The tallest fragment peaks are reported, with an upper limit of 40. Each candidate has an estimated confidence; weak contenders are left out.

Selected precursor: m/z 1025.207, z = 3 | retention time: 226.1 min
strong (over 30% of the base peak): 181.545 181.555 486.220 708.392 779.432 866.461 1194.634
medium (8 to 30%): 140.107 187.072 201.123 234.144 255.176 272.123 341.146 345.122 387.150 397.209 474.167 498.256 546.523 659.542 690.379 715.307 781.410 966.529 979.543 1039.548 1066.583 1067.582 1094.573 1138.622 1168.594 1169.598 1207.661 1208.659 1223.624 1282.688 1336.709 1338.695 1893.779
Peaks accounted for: 397.209 (y_3), 498.256 (y_4), 690.379 (y_6-H2O), 708.392 (y_6), 779.432 (y_7), 866.461 (y_8), 979.543 (y_9), 1066.583 (y_10), 1067.582 (y_10 isotope), 1094.573 (b_10), 1194.634 (y_12), 1207.661 (b_11), 1208.659 (b_11 isotope), 1223.624 (b_24-NH3++), 1338.695 (b_12)
Assignment: DNGVVPVVK(+57.02)ELMGEEILGASLSAPLTSYK (30%); alternatively D(+57.02)NGVVPVVKELMGEEILGASLSAPLTSYK (5%)
Localization is not certain.

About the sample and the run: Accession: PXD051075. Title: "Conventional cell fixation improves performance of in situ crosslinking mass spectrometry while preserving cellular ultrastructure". The study covers Escherichia coli and Homo sapiens. Digestion protease: trypsin. How were the spectra acquired? On Orbitrap Eclipse, using HCD.